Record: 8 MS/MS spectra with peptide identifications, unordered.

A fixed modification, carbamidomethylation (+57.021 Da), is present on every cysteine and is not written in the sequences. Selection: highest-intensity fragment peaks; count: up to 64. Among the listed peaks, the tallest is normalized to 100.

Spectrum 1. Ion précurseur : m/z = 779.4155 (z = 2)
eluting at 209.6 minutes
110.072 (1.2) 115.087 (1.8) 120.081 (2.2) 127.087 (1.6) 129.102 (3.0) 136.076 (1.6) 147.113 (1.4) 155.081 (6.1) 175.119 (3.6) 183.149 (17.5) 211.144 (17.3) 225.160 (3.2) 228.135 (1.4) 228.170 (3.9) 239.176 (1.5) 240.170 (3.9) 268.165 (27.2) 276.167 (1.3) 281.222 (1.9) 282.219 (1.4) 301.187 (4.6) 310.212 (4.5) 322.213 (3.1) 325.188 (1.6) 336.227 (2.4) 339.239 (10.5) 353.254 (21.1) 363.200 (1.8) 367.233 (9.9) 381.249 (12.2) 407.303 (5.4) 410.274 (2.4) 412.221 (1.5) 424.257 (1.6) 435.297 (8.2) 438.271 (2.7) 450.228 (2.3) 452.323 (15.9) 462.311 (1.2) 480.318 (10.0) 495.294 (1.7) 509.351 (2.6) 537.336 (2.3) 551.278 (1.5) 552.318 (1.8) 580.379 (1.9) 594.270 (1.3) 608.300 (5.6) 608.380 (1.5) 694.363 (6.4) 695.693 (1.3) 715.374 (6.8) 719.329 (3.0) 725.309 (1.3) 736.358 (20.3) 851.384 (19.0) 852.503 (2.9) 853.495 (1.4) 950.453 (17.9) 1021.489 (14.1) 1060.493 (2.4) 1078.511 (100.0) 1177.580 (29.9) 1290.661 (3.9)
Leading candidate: LGPLVGAVDQGTSSTR (prob. 0.99)
Annotation:
110.072 (1.2) [unassigned] 115.087 (1.8) [unassigned] 120.081 (2.2) [unassigned] 127.087 (1.6) [int(GP-28)] 129.102 (3.0) [unassigned] 136.076 (1.6) [unassigned] 147.113 (1.4) [unassigned] 155.081 (6.1) [int(GP)] 175.119 (3.6) [y1] 183.149 (17.5) [int(PL-28)] 211.144 (17.3) [int(PL)] 225.160 (3.2) [unassigned] 228.135 (1.4) [int(VGA)] 228.170 (3.9) [unassigned] 239.176 (1.5) [unassigned] 240.170 (3.9) [a3] 268.165 (27.2) [b3] 276.167 (1.3) [y2] 281.222 (1.9) [unassigned] 282.219 (1.4) [unassigned] 301.187 (4.6) [unassigned] 310.212 (4.5) [int(PLV)] 322.213 (3.1) [unassigned] 325.188 (1.6) [unassigned] 336.227 (2.4) [unassigned] 339.239 (10.5) [unassigned] 353.254 (21.1) [a4] 363.200 (1.8) [y3] 367.233 (9.9) [int(GPLV)] 381.249 (12.2) [b4] 407.303 (5.4) [unassigned] 410.274 (2.4) [unassigned] 412.221 (1.5) [unassigned] 424.257 (1.6) [unassigned] 435.297 (8.2) [unassigned] 438.271 (2.7) [int(PLVGA)] 450.228 (2.3) [y4] 452.323 (15.9) [a5] 462.311 (1.2) [b5-18] 480.318 (10.0) [b5] 495.294 (1.7) [unassigned] 509.351 (2.6) [unassigned] 537.336 (2.3) [b6] 551.278 (1.5) [y5] 552.318 (1.8) [unassigned] 580.379 (1.9) [a7] 594.270 (1.3) [unassigned] 608.300 (5.6) [y6] 608.380 (1.5) [b7] 694.363 (6.4) [y14^2] 695.693 (1.3) [unassigned] 715.374 (6.8) [unassigned] 719.329 (3.0) [y7-17] 725.309 (1.3) [unassigned] 736.358 (20.3) [y7] 851.384 (19.0) [y8] 852.503 (2.9) [unassigned] 853.495 (1.4) [unassigned] 950.453 (17.9) [y9] 1021.489 (14.1) [y10] 1060.493 (2.4) [y11-18] 1078.511 (100.0) [y11] 1177.580 (29.9) [y12] 1290.661 (3.9) [y13]

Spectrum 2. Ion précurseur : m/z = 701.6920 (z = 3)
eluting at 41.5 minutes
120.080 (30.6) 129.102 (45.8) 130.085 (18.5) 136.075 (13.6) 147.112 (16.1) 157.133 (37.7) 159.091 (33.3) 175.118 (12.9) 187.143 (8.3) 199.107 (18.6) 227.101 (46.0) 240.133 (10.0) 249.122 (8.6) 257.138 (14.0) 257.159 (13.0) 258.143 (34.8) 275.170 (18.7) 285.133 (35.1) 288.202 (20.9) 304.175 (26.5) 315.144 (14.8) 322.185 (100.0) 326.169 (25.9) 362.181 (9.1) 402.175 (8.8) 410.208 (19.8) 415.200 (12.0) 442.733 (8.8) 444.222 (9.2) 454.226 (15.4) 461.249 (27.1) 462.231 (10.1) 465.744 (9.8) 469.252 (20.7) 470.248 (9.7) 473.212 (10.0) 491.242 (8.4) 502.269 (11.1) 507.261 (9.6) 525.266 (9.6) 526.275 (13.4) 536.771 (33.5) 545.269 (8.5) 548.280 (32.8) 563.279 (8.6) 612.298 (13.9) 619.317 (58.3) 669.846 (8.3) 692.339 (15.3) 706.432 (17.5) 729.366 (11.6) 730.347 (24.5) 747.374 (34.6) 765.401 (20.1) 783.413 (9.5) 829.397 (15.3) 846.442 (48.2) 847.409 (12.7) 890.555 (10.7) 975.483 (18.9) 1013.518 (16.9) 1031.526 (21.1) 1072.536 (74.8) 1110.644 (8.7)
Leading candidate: AIHFGKEFTPEVQASWQK (prob. 0.99)
Annotation:
120.080 (30.6) [immonium F] 129.102 (45.8) [y1-18] 130.085 (18.5) [y1-17] 136.075 (13.6) [unassigned] 147.112 (16.1) [y1] 157.133 (37.7) [a2] 159.091 (33.3) [immonium W] 175.118 (12.9) [unassigned] 187.143 (8.3) [unassigned] 199.107 (18.6) [int(TP)] 227.101 (46.0) [int(PE)] 240.133 (10.0) [unassigned] 249.122 (8.6) [int(FT)] 257.138 (14.0) [int(HF-28)] 257.159 (13.0) [y2-18] 258.143 (34.8) [y2-17] 275.170 (18.7) [y2] 285.133 (35.1) [int(HF)] 288.202 (20.9) [unassigned] 304.175 (26.5) [b3-18] 315.144 (14.8) [int(WQ)] 322.185 (100.0) [b3] 326.169 (25.9) [int(PEV)] 362.181 (9.1) [unassigned] 402.175 (8.8) [int(SWQ)] 410.208 (19.8) [unassigned] 415.200 (12.0) [unassigned] 442.733 (8.8) [unassigned] 444.222 (9.2) [y3-17] 454.226 (15.4) [int(PEVQ)] 461.249 (27.1) [y3] 462.231 (10.1) [int(FGKE)] 465.744 (9.8) [b8^2] 469.252 (20.7) [b4] 470.248 (9.7) [int(HFGK)] 473.212 (10.0) [int(QASW)] 491.242 (8.4) [unassigned] 502.269 (11.1) [unassigned] 507.261 (9.6) [b9-18^2] 525.266 (9.6) [int(PEVQA)] 526.275 (13.4) [b5] 536.771 (33.5) [y9^2] 545.269 (8.5) [unassigned] 548.280 (32.8) [y4] 563.279 (8.6) [unassigned] 612.298 (13.9) [int(PEVQAS)] 619.317 (58.3) [y5] 669.846 (8.3) [b12-18^2] 692.339 (15.3) [unassigned] 706.432 (17.5) [unassigned] 729.366 (11.6) [y6-18] 730.347 (24.5) [y6-17] 747.374 (34.6) [y6] 765.401 (20.1) [b7-18] 783.413 (9.5) [b7] 829.397 (15.3) [unassigned] 846.442 (48.2) [y7] 847.409 (12.7) [unassigned] 890.555 (10.7) [unassigned] 975.483 (18.9) [y8] 1013.518 (16.9) [b9-18] 1031.526 (21.1) [b9] 1072.536 (74.8) [y9] 1110.644 (8.7) [unassigned]

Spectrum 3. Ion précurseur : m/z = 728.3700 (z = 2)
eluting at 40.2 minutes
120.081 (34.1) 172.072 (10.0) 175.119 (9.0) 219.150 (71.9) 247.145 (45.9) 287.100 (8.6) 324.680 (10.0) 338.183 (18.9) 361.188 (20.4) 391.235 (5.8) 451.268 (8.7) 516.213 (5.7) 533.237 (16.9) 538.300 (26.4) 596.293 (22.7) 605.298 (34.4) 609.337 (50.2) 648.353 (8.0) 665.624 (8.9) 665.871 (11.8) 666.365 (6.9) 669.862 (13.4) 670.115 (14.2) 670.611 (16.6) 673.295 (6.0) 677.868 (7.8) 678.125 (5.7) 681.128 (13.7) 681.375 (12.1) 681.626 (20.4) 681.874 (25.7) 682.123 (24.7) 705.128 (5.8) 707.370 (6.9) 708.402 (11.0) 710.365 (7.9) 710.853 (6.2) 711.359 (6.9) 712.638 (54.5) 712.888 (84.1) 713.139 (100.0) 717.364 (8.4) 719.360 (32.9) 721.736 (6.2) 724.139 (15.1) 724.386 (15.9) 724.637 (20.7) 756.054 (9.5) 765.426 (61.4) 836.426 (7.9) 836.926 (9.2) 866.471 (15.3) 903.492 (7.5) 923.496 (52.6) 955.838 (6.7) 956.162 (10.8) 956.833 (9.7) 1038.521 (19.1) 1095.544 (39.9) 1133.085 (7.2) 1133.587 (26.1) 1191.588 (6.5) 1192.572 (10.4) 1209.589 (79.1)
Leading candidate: FVNGDGTGVASIYR (prob. 0.90)
Annotation:
120.081 (34.1) [immonium F] 172.072 (10.0) [int(NG)] 175.119 (9.0) [y1] 219.150 (71.9) [a2] 247.145 (45.9) [b2] 287.100 (8.6) [int(NGD)] 324.680 (10.0) [unassigned] 338.183 (18.9) [y2] 361.188 (20.4) [b3] 391.235 (5.8) [unassigned] 451.268 (8.7) [y3] 516.213 (5.7) [b5-17] 533.237 (16.9) [b5] 538.300 (26.4) [y4] 596.293 (22.7) [y12-18^2] 605.298 (34.4) [y12^2] 609.337 (50.2) [y5] 648.353 (8.0) [unassigned] 665.624 (8.9) [unassigned] 665.871 (11.8) [unassigned] 666.365 (6.9) [unassigned] 669.862 (13.4) [unassigned] 670.115 (14.2) [unassigned] 670.611 (16.6) [unassigned] 673.295 (6.0) [b7-18] 677.868 (7.8) [unassigned] 678.125 (5.7) [unassigned] 681.128 (13.7) [unassigned] 681.375 (12.1) [unassigned] 681.626 (20.4) [unassigned] 681.874 (25.7) [unassigned] 682.123 (24.7) [unassigned] 705.128 (5.8) [unassigned] 707.370 (6.9) [unassigned] 708.402 (11.0) [y6] 710.365 (7.9) [unassigned] 710.853 (6.2) [unassigned] 711.359 (6.9) [unassigned] 712.638 (54.5) [unassigned] 712.888 (84.1) [unassigned] 713.139 (100.0) [unassigned] 717.364 (8.4) [unassigned] 719.360 (32.9) [precursor-18^2] 721.736 (6.2) [unassigned] 724.139 (15.1) [unassigned] 724.386 (15.9) [unassigned] 724.637 (20.7) [unassigned] 756.054 (9.5) [unassigned] 765.426 (61.4) [y7] 836.426 (7.9) [unassigned] 836.926 (9.2) [unassigned] 866.471 (15.3) [y8] 903.492 (7.5) [unassigned] 923.496 (52.6) [y9] 955.838 (6.7) [unassigned] 956.162 (10.8) [unassigned] 956.833 (9.7) [unassigned] 1038.521 (19.1) [y10] 1095.544 (39.9) [y11] 1133.085 (7.2) [unassigned] 1133.587 (26.1) [unassigned] 1191.588 (6.5) [y12-18] 1192.572 (10.4) [y12-17] 1209.589 (79.1) [y12]

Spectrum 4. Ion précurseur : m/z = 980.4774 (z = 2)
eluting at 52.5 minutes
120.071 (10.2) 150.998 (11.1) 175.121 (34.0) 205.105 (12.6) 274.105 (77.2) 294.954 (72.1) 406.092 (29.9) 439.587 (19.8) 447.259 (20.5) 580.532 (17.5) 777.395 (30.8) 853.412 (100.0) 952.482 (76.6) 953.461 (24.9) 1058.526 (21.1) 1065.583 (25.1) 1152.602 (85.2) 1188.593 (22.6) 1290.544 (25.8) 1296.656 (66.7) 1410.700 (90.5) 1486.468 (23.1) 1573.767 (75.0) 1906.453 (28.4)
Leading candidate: ASDLYNGSSIVSSIEFDR (prob. 0.90)
Annotation:
120.071 (10.2) [unassigned] 150.998 (11.1) [unassigned] 175.121 (34.0) [y1] 205.105 (12.6) [unassigned] 274.105 (77.2) [b3] 294.954 (72.1) [unassigned] 406.092 (29.9) [unassigned] 439.587 (19.8) [unassigned] 447.259 (20.5) [unassigned] 580.532 (17.5) [unassigned] 777.395 (30.8) [unassigned] 853.412 (100.0) [y7] 952.482 (76.6) [y8] 953.461 (24.9) [unassigned] 1058.526 (21.1) [unassigned] 1065.583 (25.1) [unassigned] 1152.602 (85.2) [y10] 1188.593 (22.6) [unassigned] 1290.544 (25.8) [unassigned] 1296.656 (66.7) [y12] 1410.700 (90.5) [y13] 1486.468 (23.1) [unassigned] 1573.767 (75.0) [y14] 1906.453 (28.4) [unassigned]

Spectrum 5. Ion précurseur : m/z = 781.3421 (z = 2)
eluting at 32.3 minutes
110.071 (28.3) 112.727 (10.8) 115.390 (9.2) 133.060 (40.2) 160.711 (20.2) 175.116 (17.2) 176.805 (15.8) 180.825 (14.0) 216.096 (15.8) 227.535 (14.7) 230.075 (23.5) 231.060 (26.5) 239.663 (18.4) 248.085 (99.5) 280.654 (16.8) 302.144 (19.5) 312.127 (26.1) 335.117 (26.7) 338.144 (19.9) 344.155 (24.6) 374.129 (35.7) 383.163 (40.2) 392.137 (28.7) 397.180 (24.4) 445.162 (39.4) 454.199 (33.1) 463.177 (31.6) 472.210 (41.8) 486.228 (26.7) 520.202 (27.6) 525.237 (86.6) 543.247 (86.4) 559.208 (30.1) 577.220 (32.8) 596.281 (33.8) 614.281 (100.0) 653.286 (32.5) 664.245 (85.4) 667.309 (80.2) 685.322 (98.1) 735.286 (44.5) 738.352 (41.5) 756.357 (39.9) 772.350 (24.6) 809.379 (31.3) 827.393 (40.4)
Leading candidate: GGGSAAAAAAAAASGGAGSDN (prob. 0.99)
Annotation:
110.071 (28.3) [unassigned] 112.727 (10.8) [unassigned] 115.390 (9.2) [unassigned] 133.060 (40.2) [y1] 160.711 (20.2) [unassigned] 175.116 (17.2) [unassigned] 176.805 (15.8) [unassigned] 180.825 (14.0) [unassigned] 216.096 (15.8) [int(GSA)] 227.535 (14.7) [unassigned] 230.075 (23.5) [y2-18] 231.060 (26.5) [y2-17] 239.663 (18.4) [unassigned] 248.085 (99.5) [y2] 280.654 (16.8) [unassigned] 302.144 (19.5) [unassigned] 312.127 (26.1) [b5-18] 335.117 (26.7) [y3] 338.144 (19.9) [unassigned] 344.155 (24.6) [unassigned] 374.129 (35.7) [y4-18] 383.163 (40.2) [b6-18] 392.137 (28.7) [y4] 397.180 (24.4) [unassigned] 445.162 (39.4) [y5-18] 454.199 (33.1) [b7-18] 463.177 (31.6) [y5] 472.210 (41.8) [b7] 486.228 (26.7) [unassigned] 520.202 (27.6) [y6] 525.237 (86.6) [b8-18] 543.247 (86.4) [b8] 559.208 (30.1) [y7-18] 577.220 (32.8) [y7] 596.281 (33.8) [b9-18] 614.281 (100.0) [b9] 653.286 (32.5) [unassigned] 664.245 (85.4) [y8] 667.309 (80.2) [b10-18] 685.322 (98.1) [b10] 735.286 (44.5) [y9] 738.352 (41.5) [b11-18] 756.357 (39.9) [b11] 772.350 (24.6) [unassigned] 809.379 (31.3) [b12-18] 827.393 (40.4) [b12]

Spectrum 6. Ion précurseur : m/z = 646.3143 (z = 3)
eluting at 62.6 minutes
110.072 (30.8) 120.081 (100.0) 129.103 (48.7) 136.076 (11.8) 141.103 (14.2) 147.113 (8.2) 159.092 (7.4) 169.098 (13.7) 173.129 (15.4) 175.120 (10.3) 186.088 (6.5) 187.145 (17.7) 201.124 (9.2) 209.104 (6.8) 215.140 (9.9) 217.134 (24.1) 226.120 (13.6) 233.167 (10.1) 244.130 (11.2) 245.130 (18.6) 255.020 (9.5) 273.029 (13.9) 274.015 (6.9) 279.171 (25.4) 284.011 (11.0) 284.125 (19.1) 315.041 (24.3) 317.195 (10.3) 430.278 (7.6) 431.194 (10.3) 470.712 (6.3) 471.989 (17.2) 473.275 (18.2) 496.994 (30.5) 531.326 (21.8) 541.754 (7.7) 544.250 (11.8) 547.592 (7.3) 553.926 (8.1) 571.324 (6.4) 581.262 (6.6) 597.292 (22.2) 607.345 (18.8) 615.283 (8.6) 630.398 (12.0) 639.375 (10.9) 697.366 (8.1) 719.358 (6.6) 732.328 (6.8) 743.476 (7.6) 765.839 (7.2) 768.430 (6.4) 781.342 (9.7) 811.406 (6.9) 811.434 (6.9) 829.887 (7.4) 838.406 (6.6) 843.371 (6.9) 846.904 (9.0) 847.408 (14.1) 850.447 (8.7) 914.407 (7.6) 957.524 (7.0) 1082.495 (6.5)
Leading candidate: FPADFTAEAHAAWDKFL (prob. 0.90)
Annotation:
110.072 (30.8) [immonium H] 120.081 (100.0) [immonium F] 129.103 (48.7) [unassigned] 136.076 (11.8) [unassigned] 141.103 (14.2) [unassigned] 147.113 (8.2) [unassigned] 159.092 (7.4) [immonium W] 169.098 (13.7) [unassigned] 173.129 (15.4) [unassigned] 175.120 (10.3) [unassigned] 186.088 (6.5) [unassigned] 187.145 (17.7) [unassigned] 201.124 (9.2) [unassigned] 209.104 (6.8) [unassigned] 215.140 (9.9) [unassigned] 217.134 (24.1) [a2] 226.120 (13.6) [unassigned] 233.167 (10.1) [unassigned] 244.130 (11.2) [unassigned] 245.130 (18.6) [b2] 255.020 (9.5) [unassigned] 273.029 (13.9) [unassigned] 274.015 (6.9) [unassigned] 279.171 (25.4) [y2] 284.011 (11.0) [unassigned] 284.125 (19.1) [int(PAD)] 315.041 (24.3) [unassigned] 317.195 (10.3) [unassigned] 430.278 (7.6) [unassigned] 431.194 (10.3) [b4] 470.712 (6.3) [unassigned] 471.989 (17.2) [unassigned] 473.275 (18.2) [unassigned] 496.994 (30.5) [unassigned] 531.326 (21.8) [unassigned] 541.754 (7.7) [unassigned] 544.250 (11.8) [b10^2] 547.592 (7.3) [unassigned] 553.926 (8.1) [unassigned] 571.324 (6.4) [unassigned] 581.262 (6.6) [unassigned] 597.292 (22.2) [y16^3] 607.345 (18.8) [unassigned] 615.283 (8.6) [b12^2] 630.398 (12.0) [unassigned] 639.375 (10.9) [unassigned] 697.366 (8.1) [unassigned] 719.358 (6.6) [unassigned] 732.328 (6.8) [b7-18] 743.476 (7.6) [unassigned] 765.839 (7.2) [b14^2] 768.430 (6.4) [unassigned] 781.342 (9.7) [unassigned] 811.406 (6.9) [unassigned] 811.434 (6.9) [unassigned] 829.887 (7.4) [b15^2] 838.406 (6.6) [y15-17^2] 843.371 (6.9) [unassigned] 846.904 (9.0) [y15^2] 847.408 (14.1) [y15^2 isotope] 850.447 (8.7) [y7] 914.407 (7.6) [unassigned] 957.524 (7.0) [unassigned] 1082.495 (6.5) [unassigned]

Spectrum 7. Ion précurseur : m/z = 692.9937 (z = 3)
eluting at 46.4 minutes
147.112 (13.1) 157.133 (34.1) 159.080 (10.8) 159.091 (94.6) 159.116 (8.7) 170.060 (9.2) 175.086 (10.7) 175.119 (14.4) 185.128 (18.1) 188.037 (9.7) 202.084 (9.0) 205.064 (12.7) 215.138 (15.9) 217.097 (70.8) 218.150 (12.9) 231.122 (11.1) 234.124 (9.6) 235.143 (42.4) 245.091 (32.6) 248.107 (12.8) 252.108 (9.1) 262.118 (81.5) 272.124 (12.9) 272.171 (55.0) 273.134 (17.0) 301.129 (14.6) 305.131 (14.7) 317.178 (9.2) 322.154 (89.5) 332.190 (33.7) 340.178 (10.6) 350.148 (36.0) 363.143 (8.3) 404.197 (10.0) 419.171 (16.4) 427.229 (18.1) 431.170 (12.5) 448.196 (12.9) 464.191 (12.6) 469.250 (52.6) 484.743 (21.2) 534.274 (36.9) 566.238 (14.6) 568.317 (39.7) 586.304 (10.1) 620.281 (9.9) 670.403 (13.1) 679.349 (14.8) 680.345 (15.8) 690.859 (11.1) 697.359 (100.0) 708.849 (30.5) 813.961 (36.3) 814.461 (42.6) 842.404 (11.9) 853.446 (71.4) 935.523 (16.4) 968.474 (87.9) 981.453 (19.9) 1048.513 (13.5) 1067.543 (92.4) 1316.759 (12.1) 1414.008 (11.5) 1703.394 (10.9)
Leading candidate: (+43.01)-EVQFNWYVDGVEVHNAK (prob. 0.90)
Annotation:
147.112 (13.1) [y1] 157.133 (34.1) [unassigned] 159.080 (10.8) [unassigned] 159.091 (94.6) [immonium W] 159.116 (8.7) [unassigned] 170.060 (9.2) [unassigned] 175.086 (10.7) [unassigned] 175.119 (14.4) [unassigned] 185.128 (18.1) [unassigned] 188.037 (9.7) [unassigned] 202.084 (9.0) [unassigned] 205.064 (12.7) [unassigned] 215.138 (15.9) [unassigned] 217.097 (70.8) [unassigned] 218.150 (12.9) [y2] 231.122 (11.1) [unassigned] 234.124 (9.6) [int(FN-28)] 235.143 (42.4) [unassigned] 245.091 (32.6) [unassigned] 248.107 (12.8) [unassigned] 252.108 (9.1) [int(HN)] 262.118 (81.5) [int(FN)] 272.124 (12.9) [b2] 272.171 (55.0) [unassigned] 273.134 (17.0) [int(NW-28)] 301.129 (14.6) [int(NW)] 305.131 (14.7) [unassigned] 317.178 (9.2) [unassigned] 322.154 (89.5) [int(WY-28)] 332.190 (33.7) [y3] 340.178 (10.6) [y6-18^2] 350.148 (36.0) [int(WY)] 363.143 (8.3) [unassigned] 404.197 (10.0) [unassigned] 419.171 (16.4) [unassigned] 427.229 (18.1) [y8^2] 431.170 (12.5) [unassigned] 448.196 (12.9) [int(FNW)] 464.191 (12.6) [int(NWY)] 469.250 (52.6) [y4] 484.743 (21.2) [y9^2] 534.274 (36.9) [y10^2] 566.238 (14.6) [unassigned] 568.317 (39.7) [y5] 586.304 (10.1) [unassigned] 620.281 (9.9) [unassigned] 670.403 (13.1) [unassigned] 679.349 (14.8) [y6-18] 680.345 (15.8) [unassigned] 690.859 (11.1) [unassigned] 697.359 (100.0) [y6] 708.849 (30.5) [y12^2] 813.961 (36.3) [unassigned] 814.461 (42.6) [unassigned] 842.404 (11.9) [unassigned] 853.446 (71.4) [y8] 935.523 (16.4) [unassigned] 968.474 (87.9) [y9] 981.453 (19.9) [unassigned] 1048.513 (13.5) [unassigned] 1067.543 (92.4) [y10] 1316.759 (12.1) [unassigned] 1414.008 (11.5) [unassigned] 1703.394 (10.9) [unassigned]

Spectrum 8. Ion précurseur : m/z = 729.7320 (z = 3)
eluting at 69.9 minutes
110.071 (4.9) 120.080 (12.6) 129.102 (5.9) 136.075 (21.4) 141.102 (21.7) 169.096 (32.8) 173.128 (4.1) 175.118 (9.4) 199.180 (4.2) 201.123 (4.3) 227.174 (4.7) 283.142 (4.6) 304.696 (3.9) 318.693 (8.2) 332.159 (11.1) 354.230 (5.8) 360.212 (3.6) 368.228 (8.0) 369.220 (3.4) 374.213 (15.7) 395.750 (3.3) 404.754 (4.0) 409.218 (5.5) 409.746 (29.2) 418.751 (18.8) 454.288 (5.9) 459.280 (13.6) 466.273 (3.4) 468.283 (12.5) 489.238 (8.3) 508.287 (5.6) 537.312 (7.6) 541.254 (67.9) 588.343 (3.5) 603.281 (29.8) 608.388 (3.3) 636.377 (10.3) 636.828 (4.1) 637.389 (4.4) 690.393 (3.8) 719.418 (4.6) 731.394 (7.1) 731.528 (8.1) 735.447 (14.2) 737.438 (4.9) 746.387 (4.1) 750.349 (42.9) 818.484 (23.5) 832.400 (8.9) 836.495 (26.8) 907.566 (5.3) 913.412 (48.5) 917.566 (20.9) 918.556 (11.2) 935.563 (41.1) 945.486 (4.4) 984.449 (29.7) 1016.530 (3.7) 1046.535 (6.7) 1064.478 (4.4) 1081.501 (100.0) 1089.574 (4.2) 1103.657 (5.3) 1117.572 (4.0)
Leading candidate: (+43.01)-KKVTHAVVTVPAYFNDAQR (prob. 0.85) / anything else (prob. 0.15)
Annotation:
110.071 (4.9) [immonium H] 120.080 (12.6) [immonium F] 129.102 (5.9) [unassigned] 136.075 (21.4) [immonium Y] 141.102 (21.7) [int(PA-28)] 169.096 (32.8) [int(PA)] 173.128 (4.1) [int(VT-28)] 175.118 (9.4) [y1] 199.180 (4.2) [unassigned] 201.123 (4.3) [int(VT)] 227.174 (4.7) [unassigned] 283.142 (4.6) [unassigned] 304.696 (3.9) [unassigned] 318.693 (8.2) [unassigned] 332.159 (11.1) [int(PAY)] 354.230 (5.8) [unassigned] 360.212 (3.6) [unassigned] 368.228 (8.0) [unassigned] 369.220 (3.4) [unassigned] 374.213 (15.7) [y3] 395.750 (3.3) [unassigned] 404.754 (4.0) [unassigned] 409.218 (5.5) [int(VTHA)] 409.746 (29.2) [unassigned] 418.751 (18.8) [unassigned] 454.288 (5.9) [unassigned] 459.280 (13.6) [unassigned] 466.273 (3.4) [int(KVTH)] 468.283 (12.5) [unassigned] 489.238 (8.3) [y4] 508.287 (5.6) [unassigned] 537.312 (7.6) [unassigned] 541.254 (67.9) [y9^2] 588.343 (3.5) [unassigned] 603.281 (29.8) [y5] 608.388 (3.3) [unassigned] 636.377 (10.3) [unassigned] 636.828 (4.1) [unassigned] 637.389 (4.4) [unassigned] 690.393 (3.8) [unassigned] 719.418 (4.6) [b13^2] 731.394 (7.1) [unassigned] 731.528 (8.1) [unassigned] 735.447 (14.2) [unassigned] 737.438 (4.9) [unassigned] 746.387 (4.1) [unassigned] 750.349 (42.9) [y6] 818.484 (23.5) [unassigned] 832.400 (8.9) [unassigned] 836.495 (26.8) [unassigned] 907.566 (5.3) [unassigned] 913.412 (48.5) [y7] 917.566 (20.9) [unassigned] 918.556 (11.2) [unassigned] 935.563 (41.1) [unassigned] 945.486 (4.4) [unassigned] 984.449 (29.7) [y8] 1016.530 (3.7) [unassigned] 1046.535 (6.7) [unassigned] 1064.478 (4.4) [y9-17] 1081.501 (100.0) [y9] 1089.574 (4.2) [unassigned] 1103.657 (5.3) [unassigned] 1117.572 (4.0) [unassigned]

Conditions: The sample comes from Homo sapiens. Precursors were fragmented using HCD.